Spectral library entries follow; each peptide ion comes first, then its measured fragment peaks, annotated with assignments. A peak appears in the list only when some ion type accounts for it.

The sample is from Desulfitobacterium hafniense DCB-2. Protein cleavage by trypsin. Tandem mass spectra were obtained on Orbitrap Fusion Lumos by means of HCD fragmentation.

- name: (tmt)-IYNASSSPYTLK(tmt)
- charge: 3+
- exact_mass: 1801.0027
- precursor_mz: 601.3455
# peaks
136.077 <30> <immonium Y>
157.098 <7> <int SP-28>
185.093 <5> <int SP>
230.172 <68> <whole tag>
233.130 <54> <int PY-28>
261.125 <19> <int PY>
265.120 <6> <int YT>
278.115 <5> <int YN>
315.262 <19> <a1>
343.257 <49> <b1>
344.163 <10> <int PYT-18>
362.173 <10> <int PYT>
368.236 <4> <y4-18^2>
376.278 <99> <y1>
416.763 <7> <y5-18^2>
425.768 <3> <y5^2>
478.326 <4> <a2>
489.363 <70> <y2>
506.321 <44> <b2>
572.401 <7> <y3-18>
590.412 <100> <y3>
592.370 <8> <a3>
620.365 <97> <b3>
663.407 <15> <a4>
691.402 <57> <b4>
735.465 <11> <y4-18>
750.439 <10> <a5>
753.476 <43> <y4>
760.424 <14> <b5-18>
778.435 <34> <b5>
832.518 <6> <y5-18>
837.472 <12> <a6>
847.456 <29> <b6-18>
850.529 <37> <y5>
865.467 <25> <b6>
924.504 <18> <a7>
934.489 <27> <b7-18>
937.562 <3> <y6>
952.499 <21> <b7>
Chance of being right: 99%

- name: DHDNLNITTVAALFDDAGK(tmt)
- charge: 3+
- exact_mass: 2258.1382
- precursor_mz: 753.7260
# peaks
120.082 <100> <immonium F>
230.172 <65> <whole tag>
376.279 <23> <y1>
433.300 <40> <y2>
482.167 <9> <b4>
503.738 <12> <b9-18^2>
504.338 <28> <y3>
595.252 <11> <b5>
619.366 <18> <y4>
709.295 <25> <b6>
734.393 <28> <y5>
822.379 <16> <b7>
881.463 <24> <y6>
1006.465 <15> <b9-18>
Chance of being right: 99%

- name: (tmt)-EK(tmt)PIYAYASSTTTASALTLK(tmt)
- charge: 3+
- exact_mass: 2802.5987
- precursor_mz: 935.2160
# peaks
136.077 <23> <immonium Y>
230.172 <100> <whole tag>
359.214 <15> <b1>
376.279 <56> <y1>
489.364 <26> <y2>
545.345 <61> <b5^2>
580.863 <97> <b6^2>
590.412 <45> <y3>
662.395 <38> <b7^2>
697.913 <44> <b8^2>
703.497 <46> <y4>
716.476 <39> <b2>
732.425 <18> <b9-18^2>
732.924 <22> <b9-18^2+i>
741.427 <16> <b9^2>
774.536 <29> <y5>
861.568 <37> <y6>
926.616 <20> <b4>
932.599 <22> <y7>
1089.674 <24> <b5>
1160.717 <33> <b6>
Chance of being right: 99%

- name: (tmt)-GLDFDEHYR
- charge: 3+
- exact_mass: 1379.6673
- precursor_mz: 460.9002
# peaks
102.056 <9> <immonium E>
110.072 <33> <immonium H>
120.082 <94> <immonium F>
136.077 <11> <immonium Y>
158.094 <7> <y1-17>
175.120 <44> <y1>
230.172 <42> <whole tag>
238.126 <19> <y3^2>
249.100 <17> <int EH-18>
259.199 <5> <a1>
267.111 <8> <int EH>
273.137 <5> <int HY-28>
287.194 <18> <b1>
293.643 <9> <y4-18^2>
301.132 <7> <int HY>
321.158 <8> <y2-17>
338.185 <49> <y2>
372.284 <14> <a2>
382.139 <7> <int DEH>
400.279 <26> <b2>
458.218 <7> <y3-17>
475.245 <30> <y3>
487.311 <4> <a3>
515.307 <100> <b3>
586.278 <9> <y4-18>
604.288 <21> <y4>
634.382 <4> <a4>
662.377 <10> <b4>
719.316 <17> <y5>
777.404 <27> <b5>
906.448 <4> <b6>
Chance of being right: 99%